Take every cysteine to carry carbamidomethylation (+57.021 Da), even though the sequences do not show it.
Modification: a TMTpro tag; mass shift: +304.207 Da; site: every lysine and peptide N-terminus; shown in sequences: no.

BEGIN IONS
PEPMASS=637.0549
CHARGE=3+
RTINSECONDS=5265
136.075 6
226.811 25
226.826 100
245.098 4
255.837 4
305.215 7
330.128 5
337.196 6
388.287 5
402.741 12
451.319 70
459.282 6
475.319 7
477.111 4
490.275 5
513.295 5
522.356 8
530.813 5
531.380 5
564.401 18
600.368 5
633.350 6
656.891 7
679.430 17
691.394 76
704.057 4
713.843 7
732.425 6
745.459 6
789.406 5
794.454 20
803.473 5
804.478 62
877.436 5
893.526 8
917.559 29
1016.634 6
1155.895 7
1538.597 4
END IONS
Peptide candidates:
* GITDILVVDN(deam)LK - 0.99
PTMs: deamidation on N10
Calculated monoisotopic mass: 1908.1429 Da
Precursor error: -0.0 ppm
Backbone bonds with an ion: 9 of 11
Stretches of unproven order: G1-I2, T3-D4
Interpreted peaks:
305.22 tag ion
330.13 internal VDN(deam)
451.32 y1
475.32 b2
564.40 y2
679.43 y3
691.39 b4
794.45 y4
804.48 b5
893.53 y5
917.56 b6
1016.63 b7

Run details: Peptides were produced with trypsin as the protease. Data were collected on Orbitrap Fusion Lumos.